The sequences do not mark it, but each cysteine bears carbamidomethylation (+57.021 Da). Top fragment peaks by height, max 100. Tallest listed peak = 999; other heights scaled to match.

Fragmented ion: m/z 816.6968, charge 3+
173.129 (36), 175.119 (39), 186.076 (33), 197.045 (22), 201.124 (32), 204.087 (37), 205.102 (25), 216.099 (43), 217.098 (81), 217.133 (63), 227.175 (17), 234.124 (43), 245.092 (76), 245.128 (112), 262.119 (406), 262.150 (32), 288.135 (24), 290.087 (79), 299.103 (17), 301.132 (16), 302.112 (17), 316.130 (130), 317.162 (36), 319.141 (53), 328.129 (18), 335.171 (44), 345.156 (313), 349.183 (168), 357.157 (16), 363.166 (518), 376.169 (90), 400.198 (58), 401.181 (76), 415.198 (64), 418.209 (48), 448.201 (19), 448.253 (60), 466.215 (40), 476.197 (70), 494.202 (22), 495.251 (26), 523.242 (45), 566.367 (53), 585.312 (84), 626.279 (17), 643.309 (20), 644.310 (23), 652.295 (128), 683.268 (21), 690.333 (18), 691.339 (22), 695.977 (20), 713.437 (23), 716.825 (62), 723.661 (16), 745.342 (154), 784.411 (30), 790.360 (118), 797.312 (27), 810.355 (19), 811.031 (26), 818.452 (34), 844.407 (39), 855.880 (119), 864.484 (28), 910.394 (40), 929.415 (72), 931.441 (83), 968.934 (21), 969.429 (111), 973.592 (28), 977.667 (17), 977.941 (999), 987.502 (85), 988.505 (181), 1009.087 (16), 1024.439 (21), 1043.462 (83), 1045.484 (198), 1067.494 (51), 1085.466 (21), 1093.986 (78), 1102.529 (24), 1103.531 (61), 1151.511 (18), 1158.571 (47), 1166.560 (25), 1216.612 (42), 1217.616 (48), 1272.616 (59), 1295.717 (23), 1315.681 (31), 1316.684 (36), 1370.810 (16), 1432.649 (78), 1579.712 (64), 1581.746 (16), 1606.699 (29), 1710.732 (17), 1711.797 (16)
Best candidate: FNTMPFMFCNINSVCHVSSR - very high
Chemical formula: C105H158N30O30S4
Theoretical neutral mass: 2447.0643 Da
Precursor error: +1.7 ppm
Cleavages seen: 18 of 19
Protein's organism: Pristionchus pacificus
Order not shown by the fragments: F1-N2
Peaks accounted for: [(175.119, "y1+"), (216.099, "NT internal"), (217.133, "PF-CO internal"), (234.124, "a2+"), (245.092, "b2-NH3+"), (245.128, "PF internal"), (262.119, "b2+"), (262.150, "y2+"), (335.171, "a3+"), (345.156, "b3-H2O+"), (349.183, "y3+"), (363.166, "b3+"), (376.169, "MPF internal"), (448.253, "y4+"), (476.197, "b4-H2O+"), (523.242, "y9++"), (585.312, "y5+"), (683.268, "PFMFC internal"), (695.977, "y17+++"), (716.825, "y12++"), (745.342, "y6+"), (790.360, "y13++"), (797.312, "PFMFCN internal"), (844.407, "y7+"), (855.880, "y14++"), (929.415, "y15++"), (931.441, "y8+"), (968.934, "y16-H2O++"), (969.429, "y16-NH3++"), (977.941, "y16++"), (1043.462, "y17++"), (1045.484, "y9+"), (1158.571, "y10+"), (1272.616, "y11+"), (1432.649, "y12+"), (1579.712, "y13+")]

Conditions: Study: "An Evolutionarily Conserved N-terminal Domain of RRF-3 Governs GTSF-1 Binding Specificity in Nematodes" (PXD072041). The study's record names Caenorhabditis briggsae and Pristionchus pacificus. enzyme=trypsin. Run on Q Exactive Plus, fragmented with HCD.